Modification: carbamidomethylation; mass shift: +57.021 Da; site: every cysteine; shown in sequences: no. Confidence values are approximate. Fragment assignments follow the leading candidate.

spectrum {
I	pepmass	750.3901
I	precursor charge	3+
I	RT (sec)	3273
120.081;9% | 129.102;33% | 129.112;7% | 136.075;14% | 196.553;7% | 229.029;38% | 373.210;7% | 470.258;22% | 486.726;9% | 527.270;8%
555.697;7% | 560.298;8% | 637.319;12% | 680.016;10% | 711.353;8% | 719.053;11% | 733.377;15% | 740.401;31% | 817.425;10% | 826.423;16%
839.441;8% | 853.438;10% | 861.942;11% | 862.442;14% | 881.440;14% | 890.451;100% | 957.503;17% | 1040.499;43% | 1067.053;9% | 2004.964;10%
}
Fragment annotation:
imm(R)	129.112
y4	373.210
y5	470.258
b17-H2O++	817.425
b17++	826.423
b18++	861.942
b18++ iso1	862.442
b19-H2O++	881.440
b19++	890.451
b11	1040.499
Likeliest peptide: KTNPVSSGPGDPRSLGTAGPPSAV (prob. 60%)

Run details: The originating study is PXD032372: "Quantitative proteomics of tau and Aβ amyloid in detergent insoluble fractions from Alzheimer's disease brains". The biological material was derived from Homo sapiens. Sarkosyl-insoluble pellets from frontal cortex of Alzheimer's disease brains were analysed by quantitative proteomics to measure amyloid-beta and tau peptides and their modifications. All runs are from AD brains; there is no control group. Sample conditions: material: frontal cortex; clinical group: Alzheimer's disease. Peptides were produced with Lys-N as the protease. Acquired on Orbitrap Eclipse with HCD.